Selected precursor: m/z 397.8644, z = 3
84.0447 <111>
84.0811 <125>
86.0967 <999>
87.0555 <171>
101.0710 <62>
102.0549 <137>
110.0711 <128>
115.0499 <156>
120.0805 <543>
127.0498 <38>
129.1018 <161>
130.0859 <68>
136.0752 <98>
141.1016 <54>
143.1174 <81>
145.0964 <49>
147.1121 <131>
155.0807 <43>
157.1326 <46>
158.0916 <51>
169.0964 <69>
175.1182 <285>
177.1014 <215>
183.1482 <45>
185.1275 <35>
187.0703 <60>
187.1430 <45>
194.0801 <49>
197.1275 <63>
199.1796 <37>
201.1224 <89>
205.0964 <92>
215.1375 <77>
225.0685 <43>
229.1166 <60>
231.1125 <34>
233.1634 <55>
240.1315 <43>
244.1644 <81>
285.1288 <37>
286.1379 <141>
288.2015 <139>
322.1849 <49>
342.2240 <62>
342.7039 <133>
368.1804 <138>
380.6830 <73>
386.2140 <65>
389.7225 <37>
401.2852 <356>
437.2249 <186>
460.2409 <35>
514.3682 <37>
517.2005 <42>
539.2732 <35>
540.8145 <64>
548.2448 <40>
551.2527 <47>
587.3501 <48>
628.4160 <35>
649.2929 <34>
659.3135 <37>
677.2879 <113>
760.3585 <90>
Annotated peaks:
147.1121 y1+ +K
244.1644 y2+ +P
659.3135 y5+ +DHY
760.3585 y6+ +T
380.6830 y6++
437.2249 y7++ +L
539.2732 y9++ +GF
115.0499 b2+ +GG
129.1018 y1-H2O+
130.0859 y1-NH3+
87.0555 a2+
177.1014 int GF-CO
187.1430 int LT-CO
197.1275 int LT-H2O
205.0964 int GF
215.1375 int LT
517.2005 int TDHY
84.0811 imm. K-NH3
86.0967 imm. L/I
110.0711 imm. H
120.0805 imm. F
136.0752 imm. Y
Candidate peptides:
1. GGGFLTDHYPK: 0.99
Molecular formula: C55H78N14O16 | Error: -0.5 ppm | Intensity explained: 53% | Backbone bonds with an ion: 6 of 10 | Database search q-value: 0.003 | Precursor neutral mass: 1190.571 Da | Order not fixed by the main ion series: G3-F4, D7-Y9

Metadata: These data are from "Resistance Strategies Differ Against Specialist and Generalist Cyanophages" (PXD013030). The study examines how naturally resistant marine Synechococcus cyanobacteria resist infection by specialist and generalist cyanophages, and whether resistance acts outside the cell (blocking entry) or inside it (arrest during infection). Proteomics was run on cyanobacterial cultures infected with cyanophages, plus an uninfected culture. The sample: organism: Synechococcus; treatment: cyanophage infection. Enzyme used for proteolysis: trypsin. Precursors were fragmented using HCD; instrument: Q Exactive.